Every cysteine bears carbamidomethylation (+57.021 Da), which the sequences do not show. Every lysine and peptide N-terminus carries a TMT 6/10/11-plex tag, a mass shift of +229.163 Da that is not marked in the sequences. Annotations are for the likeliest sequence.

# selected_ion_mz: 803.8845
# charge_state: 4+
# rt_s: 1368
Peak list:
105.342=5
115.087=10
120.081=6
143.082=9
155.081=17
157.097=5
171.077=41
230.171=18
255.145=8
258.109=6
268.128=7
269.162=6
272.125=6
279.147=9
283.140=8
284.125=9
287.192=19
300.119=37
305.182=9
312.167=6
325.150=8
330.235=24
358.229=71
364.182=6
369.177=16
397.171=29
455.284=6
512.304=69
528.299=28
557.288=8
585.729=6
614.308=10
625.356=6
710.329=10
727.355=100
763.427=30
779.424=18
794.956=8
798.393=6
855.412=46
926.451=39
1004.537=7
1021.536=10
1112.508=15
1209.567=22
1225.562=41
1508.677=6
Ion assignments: no ion series assigned
Sequences that fit: unknown

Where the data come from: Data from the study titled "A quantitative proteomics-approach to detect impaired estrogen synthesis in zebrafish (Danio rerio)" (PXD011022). The material is from Danio rerio. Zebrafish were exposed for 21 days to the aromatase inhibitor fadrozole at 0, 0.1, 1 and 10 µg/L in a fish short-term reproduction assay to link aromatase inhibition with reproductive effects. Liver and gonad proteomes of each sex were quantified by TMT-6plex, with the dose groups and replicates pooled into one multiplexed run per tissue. Sample details: material: testis; time: 21 days exposure. Digested with trypsin. Spectra from Q Exactive.